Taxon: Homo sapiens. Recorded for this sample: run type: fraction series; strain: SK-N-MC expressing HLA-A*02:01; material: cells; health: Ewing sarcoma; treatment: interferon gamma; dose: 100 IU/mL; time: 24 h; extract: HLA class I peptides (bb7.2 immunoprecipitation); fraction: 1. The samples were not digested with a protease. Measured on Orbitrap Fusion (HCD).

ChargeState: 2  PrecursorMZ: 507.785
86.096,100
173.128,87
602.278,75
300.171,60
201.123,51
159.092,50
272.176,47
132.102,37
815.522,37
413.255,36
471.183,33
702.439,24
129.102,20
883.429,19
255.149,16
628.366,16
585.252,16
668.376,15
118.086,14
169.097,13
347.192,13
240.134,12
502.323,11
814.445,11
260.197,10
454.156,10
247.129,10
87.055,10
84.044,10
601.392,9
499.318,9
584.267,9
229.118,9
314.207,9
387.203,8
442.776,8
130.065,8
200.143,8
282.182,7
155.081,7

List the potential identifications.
{"SIWPALTQV": "99%"}

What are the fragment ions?
Imm-Q-NH3 84.044; Imm-L/I 86.096; y1 118.086; Imm-W 159.092; a2 173.128; b2 201.123; y2-NH3 229.118; internal PAL 282.182; y3 347.192; b3 387.203; y6 628.366; b6 668.376; y7 814.445
Further peaks fit a co-eluting peptide: SLLTVIEKL, 2+, precursor 508.32. Ions: y1 132.102; y2 260.197; b3 314.207; y4 502.323; y5 601.392; y6 702.439; y7 815.522